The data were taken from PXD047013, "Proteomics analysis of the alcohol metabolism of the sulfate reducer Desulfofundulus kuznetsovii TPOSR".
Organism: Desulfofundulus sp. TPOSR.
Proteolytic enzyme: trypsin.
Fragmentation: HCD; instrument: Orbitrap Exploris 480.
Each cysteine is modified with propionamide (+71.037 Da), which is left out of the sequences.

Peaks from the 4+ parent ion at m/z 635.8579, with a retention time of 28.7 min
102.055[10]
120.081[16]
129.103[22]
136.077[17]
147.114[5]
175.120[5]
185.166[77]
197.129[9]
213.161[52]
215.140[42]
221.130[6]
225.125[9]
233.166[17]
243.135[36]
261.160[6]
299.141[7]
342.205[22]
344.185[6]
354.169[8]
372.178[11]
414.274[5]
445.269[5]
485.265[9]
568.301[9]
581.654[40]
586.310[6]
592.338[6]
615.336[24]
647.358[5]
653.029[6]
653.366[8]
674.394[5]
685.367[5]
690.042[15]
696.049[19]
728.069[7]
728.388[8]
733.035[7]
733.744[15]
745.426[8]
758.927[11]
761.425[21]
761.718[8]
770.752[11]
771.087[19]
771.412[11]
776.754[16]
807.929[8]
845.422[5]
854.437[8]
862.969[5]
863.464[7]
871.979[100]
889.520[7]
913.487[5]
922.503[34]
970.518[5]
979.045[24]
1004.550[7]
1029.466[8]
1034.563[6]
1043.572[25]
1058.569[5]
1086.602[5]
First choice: VLEIELTPEEKAALDKSANSVRK
Estimated probability: 99%
Modifications: none; Calculated mass: 2539.3857 Da; Explained intensity: 75%; Bond coverage: 12 of 22; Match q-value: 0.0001; From protein: Malate dehydrogenase (mdh, A0A1M6BJ77); Neutral mass: 2539.402 Da
Labelled peaks: 147.11 [y1 +K], 674.39 [y6], 761.43 [y7 +S], 889.52 [y8 +K], 445.27 [y8^2], 1004.55 [y9 +D], 758.93 [y14^2], 871.98 [y16^2 +PE], 581.65 [y16^3], 922.50 [y17^2 +T], 615.34 [y17^3], 979.05 [y18^2 +L], 653.03 [y18^3], 1043.57 [y19^2 +E], 696.05 [y19^3], 733.74 [y20^3 +I], 776.75 [y21^3 +E], 213.16 [b2 +VL], 342.21 [b3 +E], 129.10 [y1-H2O], 862.97 [y16-H2O^2], 863.46 [y16-NH3^2], 913.49 [y17-H2O^2], 970.52 [y18-NH3^2], 1034.56 [y19-H2O^2], 185.17 [a2], 197.13 [internal-LT-H2O], 215.14 [internal-LT], 225.13 [internal-LE-H2O], 243.14 [internal-LE], 344.19 [internal-ELT], 354.17 [internal-EIE-H2O], 372.18 [internal-EIE], 485.27 [internal-LEIE], 102.06 [imm(E)], 653.37 [y18^3 13C]